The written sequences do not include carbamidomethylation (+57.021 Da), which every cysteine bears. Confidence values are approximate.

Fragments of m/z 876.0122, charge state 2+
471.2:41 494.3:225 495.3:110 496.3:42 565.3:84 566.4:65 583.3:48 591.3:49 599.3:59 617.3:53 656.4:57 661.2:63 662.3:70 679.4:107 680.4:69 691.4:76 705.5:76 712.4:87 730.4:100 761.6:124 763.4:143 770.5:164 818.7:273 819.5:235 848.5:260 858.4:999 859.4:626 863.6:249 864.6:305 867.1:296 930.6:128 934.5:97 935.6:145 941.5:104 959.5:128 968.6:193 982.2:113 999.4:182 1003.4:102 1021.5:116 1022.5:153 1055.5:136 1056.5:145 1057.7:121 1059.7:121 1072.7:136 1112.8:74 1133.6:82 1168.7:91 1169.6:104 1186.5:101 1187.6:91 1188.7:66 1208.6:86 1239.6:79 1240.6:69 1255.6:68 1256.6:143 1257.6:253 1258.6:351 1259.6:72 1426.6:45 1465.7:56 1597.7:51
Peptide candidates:
1. LVLGLSFSAALNAPIEK[Label:13C(6)15N(2)]	almost certain
Elemental formula: C75[13C]6H135N17[15N]2O23; Precursor mass error: -1.2 ppm; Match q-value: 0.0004; Protein match: Methylcrotonoyl-CoA carboxylase beta chain, mitochondrial (MCCC2, Q9HCC0); Location: 539-555; Observed mass: 1750.010 Da; Residues whose order the peaks leave open: L1-L5, P14-K17
Assignments:
471.2 41 ?
494.3 225 y4
495.3 110 ?
496.3 42 b5
565.3 84 y5
566.4 65 ?
583.3 48 b6
591.3 49 ?
599.3 59 ?
617.3 53 ?
656.4 57 ?
661.2 63 ?
662.3 70 y6-NH3
679.4 107 y6
680.4 69 ?
691.4 76 ?
705.5 76 ?
712.4 87 b7-H2O
730.4 100 b7
761.6 124 ?
763.4 143 ?
770.5 164 ?
818.7 273 ?
819.5 235 ?
848.5 260 ?
858.4 999 ?
859.4 626 ?
863.6 249 y8
864.6 305 ?
867.1 296 prec-H2O++
930.6 128 ?
934.5 97 y9
935.6 145 ?
941.5 104 b10-H2O
959.5 128 b10
968.6 193 ?
982.2 113 ?
999.4 182 ?
1003.4 102 ?
1021.5 116 y10
1022.5 153 ?
1055.5 136 ?
1056.5 145 ?
1057.7 121 ?
1059.7 121 ?
1072.7 136 b11
1112.8 74 ?
1133.6 82 ?
1168.7 91 y11
1169.6 104 b12-NH3
1186.5 101 b12
1187.6 91 b12 M+1
1188.7 66 ?
1208.6 86 ?
1239.6 79 b13-H2O
1240.6 69 ?
1255.6 68 y12
1256.6 143 ?
1257.6 253 b13
1258.6 351 ?
1259.6 72 ?
1426.6 45 ?
1465.7 56 ?
1597.7 51 ?

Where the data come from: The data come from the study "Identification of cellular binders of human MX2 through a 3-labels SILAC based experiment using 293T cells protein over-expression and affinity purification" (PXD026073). Origin (species): Homo sapiens. The sample: strain: 293T; material: cell lysate; extract: streptavidin affinity purification. The digest was prepared with trypsin. Spectra from LTQ Orbitrap Velos. MS2 resolution: low (0.5 m/z tolerance).